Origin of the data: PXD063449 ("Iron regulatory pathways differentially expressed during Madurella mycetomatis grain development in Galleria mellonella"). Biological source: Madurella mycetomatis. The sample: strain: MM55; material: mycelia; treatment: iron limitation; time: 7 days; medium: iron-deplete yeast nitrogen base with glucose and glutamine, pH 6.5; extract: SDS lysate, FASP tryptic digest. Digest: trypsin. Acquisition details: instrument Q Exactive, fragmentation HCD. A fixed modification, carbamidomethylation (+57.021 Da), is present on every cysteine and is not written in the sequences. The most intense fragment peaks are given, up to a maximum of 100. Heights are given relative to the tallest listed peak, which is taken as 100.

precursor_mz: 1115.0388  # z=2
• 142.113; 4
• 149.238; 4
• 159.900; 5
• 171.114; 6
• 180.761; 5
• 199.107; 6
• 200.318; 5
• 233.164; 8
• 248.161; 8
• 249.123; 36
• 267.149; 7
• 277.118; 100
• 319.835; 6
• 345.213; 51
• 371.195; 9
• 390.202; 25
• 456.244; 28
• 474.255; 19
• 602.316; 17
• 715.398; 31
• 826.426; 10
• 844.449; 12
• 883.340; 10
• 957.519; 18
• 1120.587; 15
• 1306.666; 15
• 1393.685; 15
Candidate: FELFGGNASGEYLELQEPTK
Assignment confidence: 0.99
Alternative assignments: none
PTMs: none
Precursor mass error: -0.3 ppm
Share of listed intensity explained: 85%
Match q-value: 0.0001
Source protein: Activator of Hsp90 ATPase AHSA1-like N-terminal domain-containing protein (MMYC01_209706, A0A175VRY3)
Residues whose order the peaks leave open: F1-E2, F4-A8, S9-E11, T19-K20
Fragment matches:
| m/z | ion |
|---|---|
| 171.114 | int. PT-CO |
| 199.107 | int. PT |
| 248.161 | y2 |
| 249.123 | a2 |
| 277.118 | b2 |
| 345.213 | y3 |
| 371.195 | int. ELQ |
| 390.202 | b3 |
| 456.244 | y4-H2O |
| 474.255 | y4 |
| 602.316 | y5 |
| 715.398 | y6 |
| 826.426 | y7-H2O |
| 844.449 | y7 |
| 957.519 | y8 |
| 1120.587 | y9 |
| 1393.685 | y12 |